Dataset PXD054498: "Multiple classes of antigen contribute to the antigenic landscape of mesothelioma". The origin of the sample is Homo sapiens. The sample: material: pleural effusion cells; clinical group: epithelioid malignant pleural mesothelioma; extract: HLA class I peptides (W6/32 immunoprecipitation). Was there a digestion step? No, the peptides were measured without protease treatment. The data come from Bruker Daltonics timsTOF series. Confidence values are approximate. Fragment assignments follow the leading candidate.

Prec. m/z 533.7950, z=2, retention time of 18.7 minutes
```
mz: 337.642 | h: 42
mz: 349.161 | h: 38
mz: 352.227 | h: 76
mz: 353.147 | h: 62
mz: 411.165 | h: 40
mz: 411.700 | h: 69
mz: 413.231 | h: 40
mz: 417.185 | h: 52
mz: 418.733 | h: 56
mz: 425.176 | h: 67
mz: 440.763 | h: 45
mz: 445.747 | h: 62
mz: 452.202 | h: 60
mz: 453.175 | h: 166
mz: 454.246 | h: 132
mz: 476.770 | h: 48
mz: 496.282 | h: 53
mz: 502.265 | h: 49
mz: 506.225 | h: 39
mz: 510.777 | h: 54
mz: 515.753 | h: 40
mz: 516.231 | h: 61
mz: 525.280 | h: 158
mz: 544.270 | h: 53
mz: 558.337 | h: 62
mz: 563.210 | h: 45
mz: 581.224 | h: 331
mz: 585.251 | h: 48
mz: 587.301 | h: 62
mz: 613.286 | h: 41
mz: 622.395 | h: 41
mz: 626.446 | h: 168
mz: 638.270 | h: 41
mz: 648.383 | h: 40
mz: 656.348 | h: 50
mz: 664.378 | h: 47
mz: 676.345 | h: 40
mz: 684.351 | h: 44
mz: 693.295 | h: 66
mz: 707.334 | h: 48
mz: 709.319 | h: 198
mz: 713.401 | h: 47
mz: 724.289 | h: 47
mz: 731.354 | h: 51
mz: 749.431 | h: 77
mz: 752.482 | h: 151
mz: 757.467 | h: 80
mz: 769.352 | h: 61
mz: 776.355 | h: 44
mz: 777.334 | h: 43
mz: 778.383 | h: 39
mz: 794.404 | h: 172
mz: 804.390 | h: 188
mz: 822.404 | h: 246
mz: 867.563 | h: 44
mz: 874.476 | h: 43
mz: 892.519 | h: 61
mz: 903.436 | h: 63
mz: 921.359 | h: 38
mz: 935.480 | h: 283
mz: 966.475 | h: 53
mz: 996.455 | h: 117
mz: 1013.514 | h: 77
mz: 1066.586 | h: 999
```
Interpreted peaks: 440.763 y7^2, 453.175 b4, 581.224 b5, 709.319 b6, 822.404 b7, 411.700 b7^2, 935.480 b8, 496.282 y8-18^2, 563.210 b5-18, 804.390 b7-18, 425.176 a4, 794.404 a7, 525.280 p-17^2, 1066.586 p
Plausible peptides:
- GEEHQKILL, very high
PTMs: none | Chemical formula: C47H79N13O15 | Theoretical neutral mass: 1065.5819 Da | Cleavages seen: 6 of 8 | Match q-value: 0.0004 | Protein: Leucine-rich repeat serine/threonine-protein kinase 2 (LRRK2, Q5S007) | Location: 1819-1827 | Taxon: Homo sapiens | Neutral mass: 1065.575 Da | Residues the ladder does not order: G1-E2, E3-H4